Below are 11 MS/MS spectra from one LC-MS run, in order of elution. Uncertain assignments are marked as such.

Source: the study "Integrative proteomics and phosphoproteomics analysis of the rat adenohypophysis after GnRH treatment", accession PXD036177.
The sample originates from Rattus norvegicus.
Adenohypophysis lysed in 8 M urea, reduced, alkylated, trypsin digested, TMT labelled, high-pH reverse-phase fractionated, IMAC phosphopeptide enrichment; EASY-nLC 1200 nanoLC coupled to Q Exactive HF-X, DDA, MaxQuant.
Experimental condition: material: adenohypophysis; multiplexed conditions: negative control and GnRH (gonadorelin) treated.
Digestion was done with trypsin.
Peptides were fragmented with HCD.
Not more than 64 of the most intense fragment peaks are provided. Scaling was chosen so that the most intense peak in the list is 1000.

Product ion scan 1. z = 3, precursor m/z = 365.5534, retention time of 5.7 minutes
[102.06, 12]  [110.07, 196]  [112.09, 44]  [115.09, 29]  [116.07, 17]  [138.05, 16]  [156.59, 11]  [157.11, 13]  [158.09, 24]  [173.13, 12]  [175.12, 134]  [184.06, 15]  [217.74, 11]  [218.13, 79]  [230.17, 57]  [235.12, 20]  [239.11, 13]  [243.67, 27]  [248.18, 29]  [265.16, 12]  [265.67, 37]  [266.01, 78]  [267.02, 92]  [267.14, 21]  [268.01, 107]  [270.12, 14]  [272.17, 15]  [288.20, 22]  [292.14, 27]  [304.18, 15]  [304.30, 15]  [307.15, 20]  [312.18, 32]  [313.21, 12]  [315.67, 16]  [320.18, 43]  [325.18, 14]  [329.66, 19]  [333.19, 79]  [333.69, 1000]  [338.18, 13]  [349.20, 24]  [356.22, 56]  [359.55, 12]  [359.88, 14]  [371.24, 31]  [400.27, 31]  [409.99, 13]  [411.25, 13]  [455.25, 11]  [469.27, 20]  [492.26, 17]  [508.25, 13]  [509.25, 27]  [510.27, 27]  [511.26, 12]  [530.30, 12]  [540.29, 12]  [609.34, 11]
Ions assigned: nothing assigned
Best match: none found

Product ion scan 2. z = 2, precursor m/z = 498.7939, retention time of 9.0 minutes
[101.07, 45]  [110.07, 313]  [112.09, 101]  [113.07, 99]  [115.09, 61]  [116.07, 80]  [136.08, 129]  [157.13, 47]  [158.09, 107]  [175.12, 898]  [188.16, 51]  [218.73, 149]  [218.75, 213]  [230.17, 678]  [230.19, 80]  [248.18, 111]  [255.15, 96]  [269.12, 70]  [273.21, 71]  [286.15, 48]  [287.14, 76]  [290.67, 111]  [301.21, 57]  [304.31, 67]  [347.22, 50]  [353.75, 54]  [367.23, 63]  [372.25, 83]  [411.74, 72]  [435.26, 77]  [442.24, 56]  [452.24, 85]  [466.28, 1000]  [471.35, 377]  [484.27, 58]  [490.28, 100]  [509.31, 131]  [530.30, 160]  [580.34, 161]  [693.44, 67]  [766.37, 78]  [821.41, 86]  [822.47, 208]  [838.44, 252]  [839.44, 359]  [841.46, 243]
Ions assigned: nothing assigned
Best match: unidentified

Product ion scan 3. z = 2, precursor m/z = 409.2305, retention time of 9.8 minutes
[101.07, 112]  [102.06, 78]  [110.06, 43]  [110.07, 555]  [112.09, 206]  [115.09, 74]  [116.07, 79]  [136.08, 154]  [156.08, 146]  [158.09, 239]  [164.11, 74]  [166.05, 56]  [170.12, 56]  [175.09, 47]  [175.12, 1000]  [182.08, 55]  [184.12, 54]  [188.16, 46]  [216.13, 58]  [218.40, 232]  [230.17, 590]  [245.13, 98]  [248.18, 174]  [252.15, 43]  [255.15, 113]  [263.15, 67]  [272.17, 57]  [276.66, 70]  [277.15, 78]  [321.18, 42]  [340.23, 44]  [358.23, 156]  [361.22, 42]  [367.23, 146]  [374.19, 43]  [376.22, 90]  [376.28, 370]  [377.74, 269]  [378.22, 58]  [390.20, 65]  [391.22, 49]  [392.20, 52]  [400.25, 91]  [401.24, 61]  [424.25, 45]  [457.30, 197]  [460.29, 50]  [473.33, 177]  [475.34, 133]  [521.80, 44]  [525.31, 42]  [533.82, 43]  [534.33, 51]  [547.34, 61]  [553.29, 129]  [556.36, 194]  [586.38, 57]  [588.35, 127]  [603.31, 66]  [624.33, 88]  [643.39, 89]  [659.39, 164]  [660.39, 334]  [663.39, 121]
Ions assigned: nothing assigned
Best match: none found

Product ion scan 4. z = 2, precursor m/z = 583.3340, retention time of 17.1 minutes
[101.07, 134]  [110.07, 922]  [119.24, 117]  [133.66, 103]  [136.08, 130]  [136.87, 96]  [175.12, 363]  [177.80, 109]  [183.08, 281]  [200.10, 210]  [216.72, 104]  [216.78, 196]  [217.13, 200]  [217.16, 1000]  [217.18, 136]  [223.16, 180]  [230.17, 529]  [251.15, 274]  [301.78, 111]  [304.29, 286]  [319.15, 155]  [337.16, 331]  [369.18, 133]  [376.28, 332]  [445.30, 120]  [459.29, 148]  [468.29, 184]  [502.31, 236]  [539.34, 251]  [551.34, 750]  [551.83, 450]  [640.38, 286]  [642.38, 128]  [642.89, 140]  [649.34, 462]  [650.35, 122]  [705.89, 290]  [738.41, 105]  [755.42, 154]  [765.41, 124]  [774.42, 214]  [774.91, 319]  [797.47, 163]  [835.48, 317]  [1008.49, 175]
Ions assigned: nothing assigned
Best match: none found

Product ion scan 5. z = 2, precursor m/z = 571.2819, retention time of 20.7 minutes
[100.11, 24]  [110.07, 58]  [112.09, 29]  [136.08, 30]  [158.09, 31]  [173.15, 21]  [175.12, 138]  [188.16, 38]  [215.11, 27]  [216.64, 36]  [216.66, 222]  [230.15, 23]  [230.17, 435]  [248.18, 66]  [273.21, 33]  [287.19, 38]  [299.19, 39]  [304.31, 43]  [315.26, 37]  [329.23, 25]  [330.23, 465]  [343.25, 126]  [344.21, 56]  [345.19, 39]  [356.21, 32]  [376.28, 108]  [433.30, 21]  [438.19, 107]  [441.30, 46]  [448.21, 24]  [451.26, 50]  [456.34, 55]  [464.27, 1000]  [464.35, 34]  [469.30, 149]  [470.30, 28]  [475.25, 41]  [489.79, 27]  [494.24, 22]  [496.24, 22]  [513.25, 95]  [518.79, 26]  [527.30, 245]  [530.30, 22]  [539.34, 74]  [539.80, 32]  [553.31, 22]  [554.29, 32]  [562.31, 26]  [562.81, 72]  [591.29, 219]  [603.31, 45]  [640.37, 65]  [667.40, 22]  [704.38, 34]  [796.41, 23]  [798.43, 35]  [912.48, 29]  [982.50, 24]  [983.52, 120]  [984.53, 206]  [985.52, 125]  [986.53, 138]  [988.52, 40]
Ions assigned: nothing assigned
Best match: unidentified

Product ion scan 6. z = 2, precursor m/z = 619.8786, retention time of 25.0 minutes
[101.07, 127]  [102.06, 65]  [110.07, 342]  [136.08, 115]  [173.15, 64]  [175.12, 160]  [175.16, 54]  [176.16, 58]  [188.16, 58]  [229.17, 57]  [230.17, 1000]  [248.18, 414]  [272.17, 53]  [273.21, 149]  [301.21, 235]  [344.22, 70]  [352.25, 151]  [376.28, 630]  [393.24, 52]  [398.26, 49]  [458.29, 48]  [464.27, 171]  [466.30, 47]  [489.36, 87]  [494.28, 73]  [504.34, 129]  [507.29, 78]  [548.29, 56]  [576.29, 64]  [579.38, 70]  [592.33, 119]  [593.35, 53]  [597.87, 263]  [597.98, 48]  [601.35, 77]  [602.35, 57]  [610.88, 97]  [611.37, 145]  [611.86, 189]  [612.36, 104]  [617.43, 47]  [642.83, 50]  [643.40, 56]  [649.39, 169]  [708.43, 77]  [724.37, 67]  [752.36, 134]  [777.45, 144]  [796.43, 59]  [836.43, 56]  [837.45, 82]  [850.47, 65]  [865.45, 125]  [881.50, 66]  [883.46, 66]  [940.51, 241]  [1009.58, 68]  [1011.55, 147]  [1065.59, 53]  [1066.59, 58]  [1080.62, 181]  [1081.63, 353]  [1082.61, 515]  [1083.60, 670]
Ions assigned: nothing assigned
Best match: unknown
Seems to contain ions of: [+229.1629]-AYQAAMK[+229.1629]/2 at m/z 620.86, with y1 at 376.28 | b2 at 464.27 | b3 at 592.33 | y4 at 649.39 | y5 at 777.45 | b6 at 865.45 | y6 at 940.51

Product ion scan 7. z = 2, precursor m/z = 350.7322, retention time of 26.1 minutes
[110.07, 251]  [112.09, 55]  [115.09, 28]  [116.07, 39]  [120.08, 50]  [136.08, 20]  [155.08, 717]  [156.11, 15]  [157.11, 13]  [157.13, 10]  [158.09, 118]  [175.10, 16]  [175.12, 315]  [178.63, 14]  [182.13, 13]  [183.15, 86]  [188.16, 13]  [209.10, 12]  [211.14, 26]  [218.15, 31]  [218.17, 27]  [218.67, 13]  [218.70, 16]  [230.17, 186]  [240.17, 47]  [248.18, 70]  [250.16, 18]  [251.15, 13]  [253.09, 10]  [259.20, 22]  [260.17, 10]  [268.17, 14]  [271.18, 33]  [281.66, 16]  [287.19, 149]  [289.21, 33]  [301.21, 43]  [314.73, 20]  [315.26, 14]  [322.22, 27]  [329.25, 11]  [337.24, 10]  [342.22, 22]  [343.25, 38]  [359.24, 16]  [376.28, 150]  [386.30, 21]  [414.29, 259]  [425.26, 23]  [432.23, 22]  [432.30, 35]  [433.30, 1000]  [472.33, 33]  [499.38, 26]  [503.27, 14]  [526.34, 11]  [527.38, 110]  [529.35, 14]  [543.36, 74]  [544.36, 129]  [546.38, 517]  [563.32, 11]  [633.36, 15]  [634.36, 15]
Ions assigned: nothing assigned
Best match: unassigned

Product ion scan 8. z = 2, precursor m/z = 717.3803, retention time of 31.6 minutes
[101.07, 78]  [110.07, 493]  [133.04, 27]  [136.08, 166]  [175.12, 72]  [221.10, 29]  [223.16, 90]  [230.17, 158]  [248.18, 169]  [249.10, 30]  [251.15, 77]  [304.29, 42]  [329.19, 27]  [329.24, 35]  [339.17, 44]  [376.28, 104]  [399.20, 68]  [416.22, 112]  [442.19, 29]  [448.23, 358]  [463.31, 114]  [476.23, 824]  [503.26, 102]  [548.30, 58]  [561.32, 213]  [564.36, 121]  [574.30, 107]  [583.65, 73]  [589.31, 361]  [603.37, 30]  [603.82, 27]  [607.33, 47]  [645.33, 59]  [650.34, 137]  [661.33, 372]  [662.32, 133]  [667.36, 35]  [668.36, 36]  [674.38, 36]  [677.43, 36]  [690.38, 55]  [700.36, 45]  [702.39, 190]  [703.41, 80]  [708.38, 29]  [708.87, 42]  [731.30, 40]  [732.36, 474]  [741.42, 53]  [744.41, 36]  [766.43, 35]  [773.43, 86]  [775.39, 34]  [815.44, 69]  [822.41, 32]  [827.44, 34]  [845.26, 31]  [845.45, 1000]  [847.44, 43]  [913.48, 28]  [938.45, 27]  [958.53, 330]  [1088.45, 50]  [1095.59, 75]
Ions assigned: nothing assigned
Best match: no reliable match

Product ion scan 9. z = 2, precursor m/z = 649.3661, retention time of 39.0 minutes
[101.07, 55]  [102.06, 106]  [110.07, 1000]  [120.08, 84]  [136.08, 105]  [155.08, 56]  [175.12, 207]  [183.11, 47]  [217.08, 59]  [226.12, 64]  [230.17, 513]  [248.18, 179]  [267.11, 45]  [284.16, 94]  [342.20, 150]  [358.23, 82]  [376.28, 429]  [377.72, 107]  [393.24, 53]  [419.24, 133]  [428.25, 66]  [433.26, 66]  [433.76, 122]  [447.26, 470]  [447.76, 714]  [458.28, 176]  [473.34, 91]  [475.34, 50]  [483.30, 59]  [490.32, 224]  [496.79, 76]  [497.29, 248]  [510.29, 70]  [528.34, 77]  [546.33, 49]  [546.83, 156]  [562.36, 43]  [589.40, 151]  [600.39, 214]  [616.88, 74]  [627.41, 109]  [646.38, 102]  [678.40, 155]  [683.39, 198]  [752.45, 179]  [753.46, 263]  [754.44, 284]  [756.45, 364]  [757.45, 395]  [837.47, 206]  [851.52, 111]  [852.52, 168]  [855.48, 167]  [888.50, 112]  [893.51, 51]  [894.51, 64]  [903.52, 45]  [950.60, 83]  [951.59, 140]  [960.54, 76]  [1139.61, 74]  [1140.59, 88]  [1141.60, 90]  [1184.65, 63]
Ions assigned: nothing assigned
Best match: unknown
Seems to contain ions of: [+229.1629]-QIGVEHVVVYVNK[+229.1629]/3 at m/z 648.06, with y1 at 376.28 | y2 at 490.32 | b3 at 528.34 | b4 at 627.41 | y4 at 752.45 | b5 at 756.45 | y5 at 851.52 | b6 at 893.51

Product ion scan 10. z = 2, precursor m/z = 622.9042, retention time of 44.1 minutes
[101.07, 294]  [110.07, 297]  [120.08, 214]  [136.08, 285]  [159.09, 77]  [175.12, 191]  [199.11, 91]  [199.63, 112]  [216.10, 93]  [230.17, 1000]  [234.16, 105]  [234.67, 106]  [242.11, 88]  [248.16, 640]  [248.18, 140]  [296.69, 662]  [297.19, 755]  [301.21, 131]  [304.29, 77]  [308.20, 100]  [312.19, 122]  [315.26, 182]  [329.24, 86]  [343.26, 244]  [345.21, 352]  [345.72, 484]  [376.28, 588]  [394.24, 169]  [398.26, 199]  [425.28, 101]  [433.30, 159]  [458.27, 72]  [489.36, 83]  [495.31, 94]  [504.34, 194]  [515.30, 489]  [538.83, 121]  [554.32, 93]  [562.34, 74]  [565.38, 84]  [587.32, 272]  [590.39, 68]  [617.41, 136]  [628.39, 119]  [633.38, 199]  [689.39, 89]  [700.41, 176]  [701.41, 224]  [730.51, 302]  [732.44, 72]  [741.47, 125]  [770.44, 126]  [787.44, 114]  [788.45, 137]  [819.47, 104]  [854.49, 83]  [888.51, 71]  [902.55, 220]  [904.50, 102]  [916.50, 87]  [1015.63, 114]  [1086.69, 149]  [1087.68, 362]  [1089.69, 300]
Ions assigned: immonium Q at 101.07 | intact tag at 230.17 | a1 at 315.26 | b1 at 343.26 | y1 at 376.28 | y2 at 504.34 | b3 at 515.30 | y3 at 617.41 | b4 at 628.39 | y4 at 730.51 | b5 at 741.47 | y6 at 902.55
Best match: [+229.1629]-IGDILQK[+229.1629]
Probability: 35%
Could also be: something unlisted (65%)

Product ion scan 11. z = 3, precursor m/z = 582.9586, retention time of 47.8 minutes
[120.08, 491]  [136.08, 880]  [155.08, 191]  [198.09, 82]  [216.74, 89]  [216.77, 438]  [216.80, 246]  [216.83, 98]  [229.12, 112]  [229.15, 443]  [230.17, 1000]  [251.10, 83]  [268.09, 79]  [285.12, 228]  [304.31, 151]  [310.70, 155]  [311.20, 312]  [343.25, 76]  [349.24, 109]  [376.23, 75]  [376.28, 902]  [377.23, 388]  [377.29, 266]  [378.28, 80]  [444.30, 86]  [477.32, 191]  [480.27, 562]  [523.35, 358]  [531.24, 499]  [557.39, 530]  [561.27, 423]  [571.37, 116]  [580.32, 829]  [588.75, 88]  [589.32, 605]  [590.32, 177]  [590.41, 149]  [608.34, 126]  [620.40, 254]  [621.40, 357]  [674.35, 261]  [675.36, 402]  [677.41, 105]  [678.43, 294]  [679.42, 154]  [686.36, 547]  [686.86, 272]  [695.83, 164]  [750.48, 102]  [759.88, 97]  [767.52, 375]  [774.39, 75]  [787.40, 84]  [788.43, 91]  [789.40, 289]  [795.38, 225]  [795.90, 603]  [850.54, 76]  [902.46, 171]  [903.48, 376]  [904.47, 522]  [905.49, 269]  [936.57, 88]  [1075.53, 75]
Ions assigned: nothing assigned
Best match: no reliable match